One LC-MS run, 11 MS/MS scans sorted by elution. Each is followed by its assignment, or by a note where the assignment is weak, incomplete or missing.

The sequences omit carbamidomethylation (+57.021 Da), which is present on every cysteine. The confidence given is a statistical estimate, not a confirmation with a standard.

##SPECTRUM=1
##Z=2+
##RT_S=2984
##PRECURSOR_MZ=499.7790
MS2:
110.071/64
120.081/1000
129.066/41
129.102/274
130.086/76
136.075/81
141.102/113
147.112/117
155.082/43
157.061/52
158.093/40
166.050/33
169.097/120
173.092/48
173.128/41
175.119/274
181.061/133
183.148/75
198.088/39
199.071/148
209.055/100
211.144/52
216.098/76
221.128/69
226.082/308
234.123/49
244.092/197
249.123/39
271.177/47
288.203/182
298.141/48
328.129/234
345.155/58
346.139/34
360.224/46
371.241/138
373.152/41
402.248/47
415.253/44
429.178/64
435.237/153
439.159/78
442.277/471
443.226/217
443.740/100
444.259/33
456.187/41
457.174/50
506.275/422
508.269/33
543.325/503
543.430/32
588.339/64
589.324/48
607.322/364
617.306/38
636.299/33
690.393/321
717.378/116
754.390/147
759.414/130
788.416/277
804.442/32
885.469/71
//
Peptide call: LPAELDNVK
Confidence: 0.90
Modifications: none | Calculated monoisotopic mass: 997.5444 Da | Error: -1.0 ppm | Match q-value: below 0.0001 | Taxon: Cupriavidus metallidurans | Precursor neutral mass: 997.543 Da
Assigned peaks: 129.102 = y1-H2O+, 130.086 = y1-NH3+, 147.112 = y1+, 183.148 = a2+, 211.144 = b2+, 360.224 = y3+, 588.339 = y5+, 717.378 = y6+, 788.416 = y7+, 885.469 = y8+
Apparently also in the isolation window: ENFTAM(+15.99)LR/2 at m/z 499.24, with 175.119 = y1+, 244.092 = b2+, 288.203 = y2+, 435.237 = y3+, 506.275 = y4+, 607.322 = y5+, 754.390 = y6+

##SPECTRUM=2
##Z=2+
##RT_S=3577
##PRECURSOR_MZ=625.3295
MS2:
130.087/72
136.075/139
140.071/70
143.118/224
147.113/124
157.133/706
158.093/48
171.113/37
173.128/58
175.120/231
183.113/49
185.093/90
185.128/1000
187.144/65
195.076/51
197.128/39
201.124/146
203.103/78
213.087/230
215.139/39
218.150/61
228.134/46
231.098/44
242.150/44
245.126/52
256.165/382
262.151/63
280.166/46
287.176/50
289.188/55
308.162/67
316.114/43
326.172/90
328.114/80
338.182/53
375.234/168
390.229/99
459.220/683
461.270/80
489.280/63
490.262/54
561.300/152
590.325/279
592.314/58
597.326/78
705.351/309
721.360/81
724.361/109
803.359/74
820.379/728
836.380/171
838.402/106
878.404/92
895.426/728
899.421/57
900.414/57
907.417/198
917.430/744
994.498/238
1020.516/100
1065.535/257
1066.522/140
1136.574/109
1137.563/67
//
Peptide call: IAAVGNYADLSR
Confidence: 0.99
Modifications: none | Calculated monoisotopic mass: 1248.6463 Da | Error: -1.4 ppm | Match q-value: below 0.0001 | Taxon: Cupriavidus metallidurans | Precursor neutral mass: 1248.644 Da
Assigned peaks: 136.075 = immonium Y, 143.118 = internal AV-CO, 157.133 = a2+, 158.093 = y1-NH3+, 171.113 = internal AV, 173.128 = internal LS-CO, 175.120 = y1+, 183.113 = internal LS-H2O, 185.128 = b2+, 201.124 = internal LS, 228.134 = internal AVG, 242.150 = internal AAV, 245.126 = y2-NH3+, 256.165 = b3+, 262.151 = y2+, 375.234 = y3+, 490.262 = y4+, 561.300 = y5+, 724.361 = y6+, 838.402 = y7+, 878.404 = y8-NH3+, 895.426 = y8+, 994.498 = y9+, 1065.535 = y10+, 1136.574 = y11+
Apparently also in the isolation window: ETLADEMATAAK/2 at m/z 625.80, with 147.113 = y1+, 218.150 = y2+, 231.098 = b2+, 289.188 = y3+, 461.270 = y5+, 592.314 = y6+, 721.360 = y7+, 836.380 = y8+, 907.417 = y9+

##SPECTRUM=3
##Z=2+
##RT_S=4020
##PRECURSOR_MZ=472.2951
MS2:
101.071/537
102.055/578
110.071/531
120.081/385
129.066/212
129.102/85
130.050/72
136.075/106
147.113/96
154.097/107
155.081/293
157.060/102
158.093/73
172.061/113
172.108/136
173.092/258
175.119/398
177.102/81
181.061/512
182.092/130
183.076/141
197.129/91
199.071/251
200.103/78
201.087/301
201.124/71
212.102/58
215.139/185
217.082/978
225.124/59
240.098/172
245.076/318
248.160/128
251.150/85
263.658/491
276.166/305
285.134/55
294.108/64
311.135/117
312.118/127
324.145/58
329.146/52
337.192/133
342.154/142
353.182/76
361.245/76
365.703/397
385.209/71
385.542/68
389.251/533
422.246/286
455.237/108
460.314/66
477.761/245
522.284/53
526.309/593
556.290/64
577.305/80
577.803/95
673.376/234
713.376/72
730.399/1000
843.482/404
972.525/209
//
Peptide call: EQLLVLTK
Confidence: 0.90
Modifications: none | Calculated monoisotopic mass: 942.5750 Da | Error: +0.7 ppm | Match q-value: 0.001 | Taxon: Cupriavidus metallidurans | Precursor neutral mass: 942.576 Da
Assigned peaks: 101.071 = immonium Q, 102.055 = a1+, 129.102 = y1-H2O+, 147.113 = y1+, 240.098 = b2-H2O+, 248.160 = y2+, 353.182 = b3-H2O+, 361.245 = y3+, 460.314 = y4+
Apparently also in the isolation window: DEQAELGFHLTR/3 at m/z 472.57, with 175.119 = y1+, 245.076 = b2+, 276.166 = y2+, 389.251 = y3+, 526.309 = y4+, 673.376 = y5+, 730.399 = y6+, 843.482 = y7+, 972.525 = y8+

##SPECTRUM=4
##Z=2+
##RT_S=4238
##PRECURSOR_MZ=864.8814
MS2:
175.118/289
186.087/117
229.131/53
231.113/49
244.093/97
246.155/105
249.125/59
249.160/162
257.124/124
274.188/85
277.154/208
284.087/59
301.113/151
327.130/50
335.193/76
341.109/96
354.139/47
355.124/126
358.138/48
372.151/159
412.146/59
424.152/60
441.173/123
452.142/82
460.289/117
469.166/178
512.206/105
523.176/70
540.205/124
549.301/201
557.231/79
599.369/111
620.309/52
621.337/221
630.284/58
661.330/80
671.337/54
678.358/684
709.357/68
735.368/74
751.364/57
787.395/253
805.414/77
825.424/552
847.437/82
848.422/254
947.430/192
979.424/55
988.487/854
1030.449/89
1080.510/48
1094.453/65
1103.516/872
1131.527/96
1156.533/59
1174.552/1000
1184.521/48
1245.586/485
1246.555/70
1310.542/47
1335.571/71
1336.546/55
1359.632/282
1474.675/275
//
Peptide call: LGFTDTM(+15.99)CPDDATLR
Confidence: 0.90
Modifications: oxidation on M7 | Calculated monoisotopic mass: 1727.7495 Da | Error: -0.7 ppm | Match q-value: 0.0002 | Taxon: Cupriavidus metallidurans | Precursor neutral mass: 1727.748 Da
Assigned peaks: 175.118 = y1+, 460.289 = y4+, 787.395 = y7+, 947.430 = y8+, 1094.453 = y9+, 1310.542 = y11+

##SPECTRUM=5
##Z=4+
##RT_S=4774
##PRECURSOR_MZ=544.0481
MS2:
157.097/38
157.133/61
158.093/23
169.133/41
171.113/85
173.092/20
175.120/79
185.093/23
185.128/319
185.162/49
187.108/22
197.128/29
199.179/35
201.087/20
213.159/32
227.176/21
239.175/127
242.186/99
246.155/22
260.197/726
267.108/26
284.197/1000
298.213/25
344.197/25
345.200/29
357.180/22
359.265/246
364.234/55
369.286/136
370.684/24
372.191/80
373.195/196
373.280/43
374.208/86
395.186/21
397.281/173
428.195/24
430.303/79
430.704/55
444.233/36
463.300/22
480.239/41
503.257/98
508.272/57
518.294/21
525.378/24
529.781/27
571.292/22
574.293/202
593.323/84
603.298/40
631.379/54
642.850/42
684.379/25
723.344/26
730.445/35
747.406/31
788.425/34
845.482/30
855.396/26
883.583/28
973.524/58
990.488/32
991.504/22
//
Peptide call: IIHVADATGHAVVTTLAEQAR
Confidence: 0.99
Modifications: none | Calculated monoisotopic mass: 2172.1651 Da | Error: -0.8 ppm | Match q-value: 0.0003 | Taxon: Cupriavidus metallidurans | Precursor neutral mass: 2172.163 Da
Assigned peaks: 158.093 = y1-NH3+, 175.120 = y1+, 199.179 = a2+, 227.176 = b2+, 246.155 = y2+, 344.197 = y6++, 364.234 = b3+, 374.208 = y3+, 463.300 = b4+, 503.257 = y4+, 508.272 = b10++, 574.293 = y5+, 593.323 = b12++, 642.850 = b13++, 684.379 = b14-H2O++, 788.425 = y7+, 991.504 = b20-NH3++
Apparently also in the isolation window: LGADVIETLR/2 at m/z 543.81, with 171.113 = b2+, 518.294 = y4+, 631.379 = y5+, 730.445 = y6+, 973.524 = y9+

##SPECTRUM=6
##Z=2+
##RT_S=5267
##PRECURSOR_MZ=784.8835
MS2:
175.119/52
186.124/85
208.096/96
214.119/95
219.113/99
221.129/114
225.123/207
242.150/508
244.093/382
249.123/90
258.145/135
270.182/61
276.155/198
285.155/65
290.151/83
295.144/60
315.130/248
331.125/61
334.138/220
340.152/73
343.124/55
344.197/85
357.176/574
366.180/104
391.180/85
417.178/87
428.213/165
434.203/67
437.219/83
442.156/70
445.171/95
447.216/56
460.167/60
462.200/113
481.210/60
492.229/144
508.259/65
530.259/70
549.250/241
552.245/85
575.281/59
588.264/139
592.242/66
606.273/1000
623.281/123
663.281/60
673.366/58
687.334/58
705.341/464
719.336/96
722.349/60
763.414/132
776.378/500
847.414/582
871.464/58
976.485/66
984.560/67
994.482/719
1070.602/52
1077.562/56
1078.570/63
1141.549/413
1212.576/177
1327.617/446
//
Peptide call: IQDAFFAAVGGTDEK
Confidence: 0.99
Modifications: none | Calculated monoisotopic mass: 1567.7518 Da | Error: +0.4 ppm | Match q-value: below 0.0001 | Taxon: Cupriavidus metallidurans | Precursor neutral mass: 1567.752 Da
Assigned peaks: 214.119 = internal VGG, 219.113 = internal AF, 225.123 = b2-NH3+, 242.150 = b2+, 244.093 = internal QD, 258.145 = y2-H2O+, 276.155 = y2+, 285.155 = internal AVGG, 290.151 = internal FAA, 295.144 = internal FF, 315.130 = internal QDA, 331.125 = internal GGTD, 334.138 = internal DAF, 340.152 = b3-NH3+, 357.176 = b3+, 366.180 = internal AFF, 391.180 = y3+, 428.213 = b4+, 437.219 = internal AFFA, 462.200 = internal QDAF, 481.210 = internal DAFF, 492.229 = y4+, 549.250 = y5+, 575.281 = b5+, 588.264 = y6-H2O+, 606.273 = y6+, 687.334 = y7-H2O+, 705.341 = y7+, 719.336 = y14-H2O++, 722.349 = b6+, 776.378 = y8+, 847.414 = y9+, 994.482 = y10+, 1141.549 = y11+, 1327.617 = y13+

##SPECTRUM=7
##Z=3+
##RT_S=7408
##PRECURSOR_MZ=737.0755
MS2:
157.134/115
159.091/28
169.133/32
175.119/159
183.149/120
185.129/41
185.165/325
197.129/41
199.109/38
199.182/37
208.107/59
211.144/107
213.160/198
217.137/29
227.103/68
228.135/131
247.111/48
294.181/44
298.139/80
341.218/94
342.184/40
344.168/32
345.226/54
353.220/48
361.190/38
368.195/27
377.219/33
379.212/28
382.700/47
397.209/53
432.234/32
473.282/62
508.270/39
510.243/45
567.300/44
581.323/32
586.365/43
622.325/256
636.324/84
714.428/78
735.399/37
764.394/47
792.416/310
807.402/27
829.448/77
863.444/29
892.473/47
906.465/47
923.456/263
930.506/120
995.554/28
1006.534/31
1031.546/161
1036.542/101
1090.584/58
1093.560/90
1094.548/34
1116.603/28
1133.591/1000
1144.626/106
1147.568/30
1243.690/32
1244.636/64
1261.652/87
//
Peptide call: ALPEAVVGAGTVLTTDQLQAVR
Confidence: 0.99
Modifications: none | Calculated monoisotopic mass: 2208.2114 Da | Error: -3.0 ppm | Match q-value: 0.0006 | Taxon: Cupriavidus metallidurans | Precursor neutral mass: 2208.205 Da
Assigned peaks: 157.134 = a2+, 175.119 = y1+, 185.129 = b2+, 345.226 = y3+, 473.282 = y4+, 581.323 = b6+, 586.365 = y5+, 714.428 = y6+, 829.448 = y7+, 930.506 = y8+, 1031.546 = y9+, 1144.626 = y10+, 1243.690 = y11+

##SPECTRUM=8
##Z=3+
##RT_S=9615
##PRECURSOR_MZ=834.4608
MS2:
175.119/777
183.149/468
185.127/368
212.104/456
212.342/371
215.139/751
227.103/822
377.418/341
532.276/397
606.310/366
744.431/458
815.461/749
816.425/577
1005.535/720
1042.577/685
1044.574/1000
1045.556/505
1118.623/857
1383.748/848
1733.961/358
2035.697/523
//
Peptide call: LPPPTSGNIQLPELTQAVIDELR
Confidence: 0.90
Modifications: none | Calculated monoisotopic mass: 2500.3537 Da | Error: +2.7 ppm | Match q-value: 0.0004 | Taxon: Cupriavidus metallidurans | Precursor neutral mass: 2500.361 Da
Assigned peaks: 175.119 = y1+, 183.149 = a2+, 215.139 = internal LT, 227.103 = internal PE, 532.276 = y4+, 744.431 = y6+, 815.461 = y7+, 1005.535 = b10+, 1044.574 = y9+, 1118.623 = b11+, 1383.748 = y12+

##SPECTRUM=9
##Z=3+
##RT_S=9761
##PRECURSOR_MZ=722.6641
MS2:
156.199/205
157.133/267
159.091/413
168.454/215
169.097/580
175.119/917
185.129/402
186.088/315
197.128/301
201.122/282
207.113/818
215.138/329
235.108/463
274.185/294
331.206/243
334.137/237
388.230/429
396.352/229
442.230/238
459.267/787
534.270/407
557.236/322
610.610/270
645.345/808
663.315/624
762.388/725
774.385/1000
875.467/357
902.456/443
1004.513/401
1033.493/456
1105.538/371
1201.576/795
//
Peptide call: CDMVDDAELLELVEMEVR
Confidence: 0.90
Modifications: only the fixed ones | Calculated monoisotopic mass: 2164.9690 Da | Error: +0.7 ppm | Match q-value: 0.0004 | Taxon: Cupriavidus metallidurans | Precursor neutral mass: 2164.970 Da
Assigned peaks: 175.119 = y1+, 274.185 = y2+, 534.270 = y4+, 663.315 = y5+, 762.388 = y6+, 875.467 = y7+, 1004.513 = y8+

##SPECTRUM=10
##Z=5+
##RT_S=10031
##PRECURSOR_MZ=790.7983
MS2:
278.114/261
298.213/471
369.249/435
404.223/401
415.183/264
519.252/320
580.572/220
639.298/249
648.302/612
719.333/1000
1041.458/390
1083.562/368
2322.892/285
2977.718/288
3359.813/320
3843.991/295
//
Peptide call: LLAALQQIDADIESVHGQFVHFVDSDTPLAAEDQTR
Confidence: 0.60
Lower-ranked matches: none of these, probability 0.40
Precursor neutral mass: 3948.955 Da
Assigned peaks: 298.213 = b3+, 369.249 = b4+, 404.223 = y3+, 415.183 = internal IDAD, 519.252 = y4+, 648.302 = y5+, 719.333 = y6+

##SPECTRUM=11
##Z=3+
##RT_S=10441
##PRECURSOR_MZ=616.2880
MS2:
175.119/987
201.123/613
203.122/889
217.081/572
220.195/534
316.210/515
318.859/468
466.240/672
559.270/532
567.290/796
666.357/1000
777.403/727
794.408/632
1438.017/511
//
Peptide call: TDETDGYTAVQVTFGSR
Confidence: 0.90
Modifications: none | Calculated monoisotopic mass: 1845.8381 Da | Error: +2.2 ppm | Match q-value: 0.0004 | Taxon: Cupriavidus metallidurans | Precursor neutral mass: 1845.842 Da
Assigned peaks: 175.119 = y1+, 201.123 = internal VT, 217.081 = b2+, 466.240 = y4+, 567.290 = y5+, 666.357 = y6+, 794.408 = y7+

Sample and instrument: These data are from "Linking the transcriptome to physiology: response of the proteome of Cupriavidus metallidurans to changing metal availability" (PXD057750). The origin of the sample is Cupriavidus metallidurans CH34. Experimental condition: medium: Tris-buffered mineral salt medium with sodium gluconate. Enzyme: trypsin. Acquisition: HCD on Orbitrap Exploris 480.